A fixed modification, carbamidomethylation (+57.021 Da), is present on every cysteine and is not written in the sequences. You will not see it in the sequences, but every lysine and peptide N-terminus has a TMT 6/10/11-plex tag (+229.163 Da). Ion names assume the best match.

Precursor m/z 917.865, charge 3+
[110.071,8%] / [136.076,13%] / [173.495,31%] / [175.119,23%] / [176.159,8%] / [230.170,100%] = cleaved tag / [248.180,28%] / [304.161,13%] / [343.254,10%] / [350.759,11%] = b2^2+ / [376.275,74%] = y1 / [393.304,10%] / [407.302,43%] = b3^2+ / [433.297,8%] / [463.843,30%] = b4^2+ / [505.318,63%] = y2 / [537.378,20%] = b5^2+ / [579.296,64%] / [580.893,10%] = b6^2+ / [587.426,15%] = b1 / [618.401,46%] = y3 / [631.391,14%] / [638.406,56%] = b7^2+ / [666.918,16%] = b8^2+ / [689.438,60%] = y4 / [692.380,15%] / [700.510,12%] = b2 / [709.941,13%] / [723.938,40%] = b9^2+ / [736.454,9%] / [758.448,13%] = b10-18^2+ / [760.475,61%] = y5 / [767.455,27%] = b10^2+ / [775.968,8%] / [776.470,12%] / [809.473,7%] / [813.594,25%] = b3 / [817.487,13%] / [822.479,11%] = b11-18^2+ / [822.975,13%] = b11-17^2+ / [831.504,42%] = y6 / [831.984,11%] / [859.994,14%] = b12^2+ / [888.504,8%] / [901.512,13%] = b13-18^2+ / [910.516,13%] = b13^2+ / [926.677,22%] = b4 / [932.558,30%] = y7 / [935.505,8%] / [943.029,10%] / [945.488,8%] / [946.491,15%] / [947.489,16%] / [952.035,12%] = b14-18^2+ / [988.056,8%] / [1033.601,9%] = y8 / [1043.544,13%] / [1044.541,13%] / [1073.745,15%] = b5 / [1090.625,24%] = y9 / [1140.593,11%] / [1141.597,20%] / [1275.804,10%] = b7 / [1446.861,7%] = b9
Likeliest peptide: KLLLFSDGNSQGTTAAAIEK
Confidence in the match: 0.99
Other contenders: nothing close
Elemental formula: C114[13C]12H210N27[15N]3O37 | Matched intensity: 68% | Observed mass: 2750.573 Da | Order not shown by the fragments: none

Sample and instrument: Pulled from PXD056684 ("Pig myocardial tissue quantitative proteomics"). This one is from Sus scrofa domesticus. Conditions of this sample: strain: Large White; material: myocardial tissue. The peptides result from digestion with trypsin. Fragmentation by HCD; spectra measured on Orbitrap Fusion.